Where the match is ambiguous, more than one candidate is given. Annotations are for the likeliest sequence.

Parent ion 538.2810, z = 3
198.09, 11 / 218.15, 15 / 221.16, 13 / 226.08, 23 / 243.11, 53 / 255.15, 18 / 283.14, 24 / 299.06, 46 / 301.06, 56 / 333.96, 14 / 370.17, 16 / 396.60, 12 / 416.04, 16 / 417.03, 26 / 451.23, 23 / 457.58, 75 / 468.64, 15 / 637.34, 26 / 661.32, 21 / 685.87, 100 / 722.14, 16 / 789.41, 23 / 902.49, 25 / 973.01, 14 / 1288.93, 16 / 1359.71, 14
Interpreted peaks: {"218.15": "y(2)", "661.32": "y(6)", "789.41": "y(7)", "902.49": "y(8)", "637.34": "y(13) 2+", "685.87": "y(14) 2+", "457.58": "y(14) 3+", "243.11": "b(3)", "226.08": "b(3)-NH3", "283.14": "int. GAPG", "370.17": "int. PGGAS"}
Plausible peptides:
1. NGAPGGASVIKEQDAAK (0.90)
Modifications: none; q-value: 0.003; Protein: Photosystem P840 reaction center, large subunit (CT2020, Q8KAY0); Residues: 29-45; Taxon: Chlorobaculum tepidum; Precursor neutral mass: 1611.821 Da

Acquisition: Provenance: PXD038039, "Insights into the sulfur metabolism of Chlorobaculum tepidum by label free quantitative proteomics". Species of origin: Chlorobaculum tepidum TLS. Sample details: material: extracellular sulfur globules; time: 20 hours post incubation. Proteins were subjected to digestion with trypsin. Ions fragmented via HCD.